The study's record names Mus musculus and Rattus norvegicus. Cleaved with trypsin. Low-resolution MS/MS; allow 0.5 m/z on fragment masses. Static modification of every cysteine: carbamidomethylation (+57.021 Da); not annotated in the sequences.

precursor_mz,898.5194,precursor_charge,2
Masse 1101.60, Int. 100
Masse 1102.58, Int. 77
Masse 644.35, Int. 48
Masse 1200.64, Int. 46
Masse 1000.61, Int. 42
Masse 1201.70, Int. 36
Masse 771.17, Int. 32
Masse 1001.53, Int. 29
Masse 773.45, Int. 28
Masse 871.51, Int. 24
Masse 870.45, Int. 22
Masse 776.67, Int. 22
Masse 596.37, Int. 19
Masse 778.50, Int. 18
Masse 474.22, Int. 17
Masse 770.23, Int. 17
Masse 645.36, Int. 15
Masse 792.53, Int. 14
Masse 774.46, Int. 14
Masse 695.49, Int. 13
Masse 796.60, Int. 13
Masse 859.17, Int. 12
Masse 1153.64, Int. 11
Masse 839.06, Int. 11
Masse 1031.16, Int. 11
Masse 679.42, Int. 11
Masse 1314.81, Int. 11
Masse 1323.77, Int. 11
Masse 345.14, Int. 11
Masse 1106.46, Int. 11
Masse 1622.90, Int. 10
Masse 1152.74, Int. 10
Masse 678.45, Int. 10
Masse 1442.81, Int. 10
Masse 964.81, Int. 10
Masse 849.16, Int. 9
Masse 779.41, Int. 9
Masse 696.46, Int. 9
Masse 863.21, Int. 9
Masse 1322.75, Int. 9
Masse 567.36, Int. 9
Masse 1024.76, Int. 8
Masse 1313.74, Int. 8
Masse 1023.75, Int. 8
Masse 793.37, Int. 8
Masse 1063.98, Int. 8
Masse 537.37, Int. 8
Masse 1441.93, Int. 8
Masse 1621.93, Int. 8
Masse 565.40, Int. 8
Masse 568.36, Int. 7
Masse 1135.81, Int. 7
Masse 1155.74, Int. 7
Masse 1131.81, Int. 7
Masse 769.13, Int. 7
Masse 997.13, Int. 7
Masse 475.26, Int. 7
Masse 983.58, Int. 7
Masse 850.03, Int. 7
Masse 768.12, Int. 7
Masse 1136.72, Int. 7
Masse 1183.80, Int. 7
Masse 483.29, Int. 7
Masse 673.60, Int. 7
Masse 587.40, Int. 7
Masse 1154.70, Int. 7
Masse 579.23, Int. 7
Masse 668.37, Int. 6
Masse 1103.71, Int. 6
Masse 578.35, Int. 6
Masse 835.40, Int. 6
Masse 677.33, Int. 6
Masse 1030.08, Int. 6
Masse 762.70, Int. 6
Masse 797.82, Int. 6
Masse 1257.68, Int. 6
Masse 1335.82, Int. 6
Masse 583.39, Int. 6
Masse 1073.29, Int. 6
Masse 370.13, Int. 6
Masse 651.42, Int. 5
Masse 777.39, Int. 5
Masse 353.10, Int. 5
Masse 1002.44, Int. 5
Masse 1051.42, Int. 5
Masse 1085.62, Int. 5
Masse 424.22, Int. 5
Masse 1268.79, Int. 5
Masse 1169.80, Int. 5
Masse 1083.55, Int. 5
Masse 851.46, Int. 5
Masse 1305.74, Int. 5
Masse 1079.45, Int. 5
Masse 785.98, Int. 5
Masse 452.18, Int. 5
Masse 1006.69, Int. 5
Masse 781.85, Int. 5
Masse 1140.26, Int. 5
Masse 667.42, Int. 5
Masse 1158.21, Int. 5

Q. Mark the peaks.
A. y3 = 345.14, y4 = 474.22, y5 = 587.40, y6 = 644.35, y7 = 773.45, y9 = 1000.61, y10 = 1101.60, y11 = 1200.64, y12 = 1313.74, y13 = 1441.93, b4 = 483.29, b5 = 596.37, b6 = 695.49, b7 = 796.60, b9 = 1023.75, b10 = 1152.74, b12 = 1322.75, b15 = 1621.93, y8-NH3 = 870.45, y9-NH3 = 983.58, y10-H2O = 1083.55, b5-H2O = 578.35, b6-NH3 = 678.45, b7-H2O = 778.50, b9-NH3 = 1006.69, b12-NH3 = 1305.74, a6 = 667.42, y4 iso1 = 475.26, y6 iso1 = 645.36, y7 iso1 = 774.46, y9 iso1 = 1001.53, y10 iso1 = 1102.58, y11 iso1 = 1201.70

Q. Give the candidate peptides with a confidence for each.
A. ILQQLVTLNEGIEAVR
Conf.: 99%
Alternative assignments: nothing close